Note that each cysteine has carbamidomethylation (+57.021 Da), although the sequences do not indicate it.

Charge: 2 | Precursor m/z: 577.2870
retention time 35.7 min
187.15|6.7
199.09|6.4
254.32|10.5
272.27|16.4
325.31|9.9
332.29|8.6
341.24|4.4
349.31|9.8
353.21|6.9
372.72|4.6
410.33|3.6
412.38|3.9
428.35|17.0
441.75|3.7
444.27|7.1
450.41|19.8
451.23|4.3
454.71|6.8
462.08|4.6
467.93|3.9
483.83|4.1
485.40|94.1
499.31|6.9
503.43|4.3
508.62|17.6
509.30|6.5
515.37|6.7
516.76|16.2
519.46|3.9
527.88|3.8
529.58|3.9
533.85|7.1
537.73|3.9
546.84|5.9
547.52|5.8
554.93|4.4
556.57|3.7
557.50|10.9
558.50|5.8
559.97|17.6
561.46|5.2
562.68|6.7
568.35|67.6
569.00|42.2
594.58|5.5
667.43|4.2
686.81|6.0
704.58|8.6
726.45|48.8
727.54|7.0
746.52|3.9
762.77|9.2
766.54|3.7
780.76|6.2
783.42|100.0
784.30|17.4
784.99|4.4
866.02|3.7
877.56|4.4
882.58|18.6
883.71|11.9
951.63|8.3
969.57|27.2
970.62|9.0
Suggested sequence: DRREM(+15.99)TTTK
Conf.: 0.80
Peak labels: y3+ at 349.31; y4+ at 450.41; y6+ at 726.45; y7+ at 882.58; b2+ at 272.27; b3+ at 428.35; b4+ at 557.50; b5+ at 704.58; y3-NH3+ at 332.29; b2-H2O+ at 254.32; b3-H2O+ at 410.33; precursor-H2O++ at 568.35; y4+ 13C at 451.23; y6+ 13C at 727.54; y7+ 13C at 883.71

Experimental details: Proteins were subjected to digestion with trypsin. The mass spectrometer used was LTQ Orbitrap Elite, with CID as the fragmentation method. The fragment scans are low resolution (about ±0.5 m/z).